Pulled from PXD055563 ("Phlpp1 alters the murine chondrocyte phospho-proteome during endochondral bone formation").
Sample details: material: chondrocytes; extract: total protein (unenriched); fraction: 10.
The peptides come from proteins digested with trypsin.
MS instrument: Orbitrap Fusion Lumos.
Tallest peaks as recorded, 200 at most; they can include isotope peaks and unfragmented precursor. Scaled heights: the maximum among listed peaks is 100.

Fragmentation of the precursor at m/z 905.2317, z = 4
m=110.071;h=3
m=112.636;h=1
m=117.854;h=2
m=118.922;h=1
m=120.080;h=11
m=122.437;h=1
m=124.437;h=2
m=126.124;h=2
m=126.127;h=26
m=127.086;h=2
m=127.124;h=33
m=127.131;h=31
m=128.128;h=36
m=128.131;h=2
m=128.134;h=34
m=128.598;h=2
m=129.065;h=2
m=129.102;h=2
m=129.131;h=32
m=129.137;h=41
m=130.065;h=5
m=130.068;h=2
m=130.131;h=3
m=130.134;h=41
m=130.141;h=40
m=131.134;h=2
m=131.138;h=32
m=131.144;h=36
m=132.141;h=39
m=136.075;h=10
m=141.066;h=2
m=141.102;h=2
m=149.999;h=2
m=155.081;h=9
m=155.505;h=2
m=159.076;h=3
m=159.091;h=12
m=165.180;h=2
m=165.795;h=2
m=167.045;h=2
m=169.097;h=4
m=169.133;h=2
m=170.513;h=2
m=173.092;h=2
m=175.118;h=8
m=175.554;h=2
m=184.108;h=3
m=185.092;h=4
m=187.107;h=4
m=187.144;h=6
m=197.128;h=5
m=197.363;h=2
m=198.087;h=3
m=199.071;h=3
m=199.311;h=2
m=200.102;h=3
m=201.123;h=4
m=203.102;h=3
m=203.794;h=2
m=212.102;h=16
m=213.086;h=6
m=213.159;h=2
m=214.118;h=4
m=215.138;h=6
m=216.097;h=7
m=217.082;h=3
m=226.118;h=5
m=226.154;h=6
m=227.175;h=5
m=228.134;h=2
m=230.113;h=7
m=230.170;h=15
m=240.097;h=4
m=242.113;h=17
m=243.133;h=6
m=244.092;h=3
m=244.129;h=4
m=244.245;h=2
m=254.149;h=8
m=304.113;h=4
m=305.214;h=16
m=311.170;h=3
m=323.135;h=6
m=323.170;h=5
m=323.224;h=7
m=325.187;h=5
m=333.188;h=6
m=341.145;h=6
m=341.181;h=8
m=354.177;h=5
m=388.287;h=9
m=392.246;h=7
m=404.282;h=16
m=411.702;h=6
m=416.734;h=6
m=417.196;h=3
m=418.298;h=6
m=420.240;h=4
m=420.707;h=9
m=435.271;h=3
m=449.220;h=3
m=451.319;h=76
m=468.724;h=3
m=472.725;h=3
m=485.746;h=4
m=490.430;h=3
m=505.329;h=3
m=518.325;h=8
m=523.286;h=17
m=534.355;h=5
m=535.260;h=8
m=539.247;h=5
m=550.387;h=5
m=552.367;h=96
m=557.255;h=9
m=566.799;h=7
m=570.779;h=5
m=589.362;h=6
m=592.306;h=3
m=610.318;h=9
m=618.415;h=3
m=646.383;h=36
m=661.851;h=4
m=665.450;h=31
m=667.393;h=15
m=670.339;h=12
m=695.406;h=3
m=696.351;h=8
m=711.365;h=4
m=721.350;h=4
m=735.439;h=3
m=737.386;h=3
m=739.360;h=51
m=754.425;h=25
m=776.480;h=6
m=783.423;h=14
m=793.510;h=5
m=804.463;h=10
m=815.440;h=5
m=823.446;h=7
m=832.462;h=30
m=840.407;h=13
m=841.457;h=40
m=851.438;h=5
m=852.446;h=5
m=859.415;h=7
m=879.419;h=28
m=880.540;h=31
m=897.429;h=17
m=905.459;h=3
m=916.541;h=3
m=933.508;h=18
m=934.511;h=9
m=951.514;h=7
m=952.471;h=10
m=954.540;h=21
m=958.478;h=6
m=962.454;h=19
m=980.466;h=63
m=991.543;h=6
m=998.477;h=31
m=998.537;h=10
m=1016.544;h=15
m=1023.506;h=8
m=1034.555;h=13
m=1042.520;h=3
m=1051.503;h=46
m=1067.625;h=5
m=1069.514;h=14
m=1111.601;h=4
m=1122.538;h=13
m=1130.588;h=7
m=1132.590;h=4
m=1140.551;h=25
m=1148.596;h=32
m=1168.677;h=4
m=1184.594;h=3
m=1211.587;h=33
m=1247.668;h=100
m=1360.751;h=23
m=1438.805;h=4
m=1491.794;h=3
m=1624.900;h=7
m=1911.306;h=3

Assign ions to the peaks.
126.124 -> reporter; 126.127 -> reporter; 127.086 -> PG-CO internal; 127.124 -> reporter; 127.131 -> reporter; 128.128 -> reporter; 128.131 -> reporter; 128.134 -> reporter; 129.131 -> reporter; 129.137 -> reporter; 130.131 -> reporter; 130.134 -> reporter; 130.141 -> reporter; 131.134 -> reporter; 131.138 -> reporter; 131.144 -> reporter; 132.141 -> reporter; 141.066 -> TG-H2O internal; 141.102 -> AP-CO internal; 155.081 -> PG internal; 159.076 -> TG internal; 169.097 -> AP internal; 173.092 -> TA internal; 187.107 -> VS internal; 187.144 -> TL-CO internal; 197.128 -> TL-H2O internal; 199.071 -> SE-H2O internal; 200.102 -> AQ internal; 201.123 -> LS internal; 212.102 -> QT-H2O internal; 214.118 -> AAA internal; 215.138 -> TL internal; 217.082 -> SE internal; 226.118 -> APG internal; 227.175 -> LL internal; 230.113 -> QT internal; 243.133 -> EL internal; 244.129 -> TAA internal; 254.149 -> PGV internal; 304.113 -> SSE internal; 305.214 -> tag ion; 311.170 -> AAAP internal; 325.187 -> APGV internal; 341.181 -> PGVS internal; 392.246 -> b1; 417.196 -> SSEL internal; 451.319 -> y1; 523.286 -> b2; 534.355 -> y2-H2O; 552.367 -> y2; 557.255 -> PGVSSE internal; 592.306 -> b3-H2O; 610.318 -> b3; 667.393 -> y3; 711.365 -> a4; 721.350 -> b4-H2O; 739.360 -> b4; 754.425 -> y4; 823.446 -> y5-H2O; 840.407 -> b5; 841.457 -> y5; 879.419 -> b6-H2O; 897.429 -> b6; 954.540 -> y6; 980.466 -> b7-H2O; 998.477 -> b7; 1051.503 -> b8-H2O; 1067.625 -> y7; 1069.514 -> b8; 1122.538 -> b9-H2O; 1140.551 -> b9; 1168.677 -> y8; 1211.587 -> b10; 1438.805 -> y11; 1624.900 -> y13

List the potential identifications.
[TMTpro]-SMSETGTAAAPGVSSELLSVAAQTLLSSDTK[TMTpro]
Confidence in the match: 0.99
Also possible: -
Likely co-fragmented peptide: [TMTpro]-VNQWTTNVLEQTLSQLTK[TMTpro] (3+, m/z 904.51): 518.325 -> b2; 646.383 -> b3; 665.450 -> y3; 793.510 -> y4; 832.462 -> b4; 880.540 -> y5; 933.508 -> b5; 1034.555 -> b6; 1148.596 -> b7; 1247.668 -> b8; 1360.751 -> b9